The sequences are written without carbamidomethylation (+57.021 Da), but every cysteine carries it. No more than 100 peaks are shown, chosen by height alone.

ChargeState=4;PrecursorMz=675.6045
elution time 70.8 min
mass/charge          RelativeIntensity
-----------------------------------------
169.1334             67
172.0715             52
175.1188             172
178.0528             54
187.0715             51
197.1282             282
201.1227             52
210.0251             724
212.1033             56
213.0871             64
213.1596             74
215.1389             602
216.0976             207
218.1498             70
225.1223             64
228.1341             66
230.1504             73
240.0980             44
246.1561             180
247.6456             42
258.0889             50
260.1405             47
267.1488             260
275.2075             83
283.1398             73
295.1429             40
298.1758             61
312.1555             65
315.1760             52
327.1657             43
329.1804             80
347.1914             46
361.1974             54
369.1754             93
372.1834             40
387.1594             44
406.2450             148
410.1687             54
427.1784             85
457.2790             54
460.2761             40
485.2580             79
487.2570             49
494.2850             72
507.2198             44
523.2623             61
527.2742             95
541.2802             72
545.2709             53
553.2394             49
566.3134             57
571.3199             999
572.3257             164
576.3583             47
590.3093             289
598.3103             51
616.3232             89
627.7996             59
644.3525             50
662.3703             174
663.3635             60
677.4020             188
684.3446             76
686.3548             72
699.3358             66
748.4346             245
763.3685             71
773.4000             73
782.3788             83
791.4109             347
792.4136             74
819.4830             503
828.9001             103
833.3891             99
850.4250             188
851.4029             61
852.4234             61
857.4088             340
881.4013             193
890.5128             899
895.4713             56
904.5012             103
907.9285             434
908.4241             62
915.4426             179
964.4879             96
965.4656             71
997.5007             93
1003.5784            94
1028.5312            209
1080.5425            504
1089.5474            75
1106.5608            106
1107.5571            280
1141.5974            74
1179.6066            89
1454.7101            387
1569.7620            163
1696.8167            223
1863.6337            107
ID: TKEQASHLGGAVMSGAGNIAAATGLMKK
Estimated probability: 0.99
Intensity explained: 31%; Cleavages seen: 17 of 27; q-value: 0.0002; Order not shown by the fragments: T1-K2, E3-Q4, A5-H7, G9-A11, M13-S14, G17-N18, G24-L25
Fragment ions:
y9+	890.5128
b11+	1080.5425
y8+	819.4830
b15+	1454.7101
b12++	590.3093
y7+	748.4346
b18+	1696.8167
int(SGA)	216.0976
y6+	677.4020
y3+	406.2450
y10+	1003.5784
b12+	1179.6066
y2+	275.2075
b7+	782.3788
b2+	230.1504
b16++	763.3685
int(LGG)	228.1341
b14++	699.3358
b8+	895.4713
b4+	487.2570
y5+	576.3583

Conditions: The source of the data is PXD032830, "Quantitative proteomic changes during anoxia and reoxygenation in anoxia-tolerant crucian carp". Tissue lysis, acetone precipitation, reduction and alkylation, trypsin digestion, ZipTip C18 cleanup; nano-LC on a 50 cm PepMap C18 column with a Q Exactive, data-dependent top-10 HCD, label-free quantification. The sample: organism: Carassius carassius. Protein cleavage by trypsin. The mass spectrometer was Q Exactive.